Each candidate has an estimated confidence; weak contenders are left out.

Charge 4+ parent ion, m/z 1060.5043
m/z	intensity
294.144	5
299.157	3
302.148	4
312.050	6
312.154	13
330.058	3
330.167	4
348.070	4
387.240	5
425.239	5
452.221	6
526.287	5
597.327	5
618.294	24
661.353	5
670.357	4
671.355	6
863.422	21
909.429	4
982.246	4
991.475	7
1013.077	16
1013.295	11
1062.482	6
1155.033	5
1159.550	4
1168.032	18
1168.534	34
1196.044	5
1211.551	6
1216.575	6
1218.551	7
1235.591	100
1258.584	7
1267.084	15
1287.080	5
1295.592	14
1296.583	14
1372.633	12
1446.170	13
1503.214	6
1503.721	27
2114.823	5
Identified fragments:
661.353	y6
863.422	y8
991.475	y9
1235.591	y11
618.294	y11(2+)
330.167	b3
1168.032	b22(2+)
1216.575	b23(2+)
1267.084	b24(2+)
1295.592	b25(2+)
1372.633	b27(2+)
1446.170	b28(2+)
1218.551	y11-NH3
312.154	b3-H2O
425.239	b4-H2O
526.287	b5-H2O
597.327	b6-H2O
1258.584	b24-NH3(2+)
1287.080	b25-NH3(2+)
302.148	int. PGF
1168.534	b22(2+) 13C
Match: (+27.99)-LTSITAYENTHGFSRGDIDGGNPTGPGFIPFQSDTQDGIK (0.30); or other (0.70)
Neutral mass: 4237.988 Da

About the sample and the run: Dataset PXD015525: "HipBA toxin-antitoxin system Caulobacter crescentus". Organism: Caulobacter vibrioides NA1000. Experimental condition: strain: NA1000; material: cells; genotype: wild type; time: exponential phase; medium: PYE; extract: SCX fraction, IMAC phosphopeptide enrichment. The protein sample was treated with trypsin for digestion. Instrument: Q Exactive (fragmentation by HCD).